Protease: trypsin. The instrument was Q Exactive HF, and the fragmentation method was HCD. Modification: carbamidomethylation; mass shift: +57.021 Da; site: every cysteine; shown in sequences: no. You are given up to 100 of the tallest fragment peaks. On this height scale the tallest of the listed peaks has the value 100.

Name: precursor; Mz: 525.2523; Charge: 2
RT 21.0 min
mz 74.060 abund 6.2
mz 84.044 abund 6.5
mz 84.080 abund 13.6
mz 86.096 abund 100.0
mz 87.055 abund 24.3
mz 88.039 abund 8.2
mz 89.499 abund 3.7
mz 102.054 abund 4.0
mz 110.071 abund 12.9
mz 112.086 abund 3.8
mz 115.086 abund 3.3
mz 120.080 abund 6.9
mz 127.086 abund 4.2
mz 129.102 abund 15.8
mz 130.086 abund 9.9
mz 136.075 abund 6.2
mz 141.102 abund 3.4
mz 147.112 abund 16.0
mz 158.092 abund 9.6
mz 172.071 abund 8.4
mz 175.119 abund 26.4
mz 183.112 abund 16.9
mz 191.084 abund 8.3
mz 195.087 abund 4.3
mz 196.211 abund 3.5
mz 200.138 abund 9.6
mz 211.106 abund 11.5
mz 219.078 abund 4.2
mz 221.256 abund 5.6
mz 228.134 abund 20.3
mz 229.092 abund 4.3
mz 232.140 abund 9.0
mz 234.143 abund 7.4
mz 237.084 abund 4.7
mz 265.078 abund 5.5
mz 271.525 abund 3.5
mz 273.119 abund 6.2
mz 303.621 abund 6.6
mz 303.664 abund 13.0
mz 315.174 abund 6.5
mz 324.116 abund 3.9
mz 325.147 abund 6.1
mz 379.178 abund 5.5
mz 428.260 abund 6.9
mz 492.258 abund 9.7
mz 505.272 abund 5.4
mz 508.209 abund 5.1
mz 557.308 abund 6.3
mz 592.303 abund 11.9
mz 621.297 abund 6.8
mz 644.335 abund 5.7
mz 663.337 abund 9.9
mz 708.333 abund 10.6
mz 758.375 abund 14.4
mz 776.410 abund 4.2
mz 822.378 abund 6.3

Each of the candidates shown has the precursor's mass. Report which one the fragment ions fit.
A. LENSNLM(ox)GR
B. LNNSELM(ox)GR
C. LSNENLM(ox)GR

B, sequence LNNSELM(ox)GR. Number of matched b and y ions: 4 for A, 8 for B and 4 for C.

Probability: 0.99
Explained peaks: 175.12 -> y1, 232.14 -> y2, 379.18 -> y3, 492.26 -> y4, 621.30 -> y5, 708.33 -> y6, 822.38 -> y7, 228.13 -> b2, 158.09 -> y1-NH3, 428.26 -> y4-CH4SO, 644.34 -> y6-CH4SO, 758.38 -> y7-CH4SO, 211.11 -> b2-NH3, 325.15 -> b3-NH3, 200.14 -> a2, 229.09 -> internal-NN, 84.04 -> immonium E-H2O, 86.10 -> immonium L/I, 87.06 -> immonium N, 102.05 -> immonium E, 112.09 -> immonium R-NH3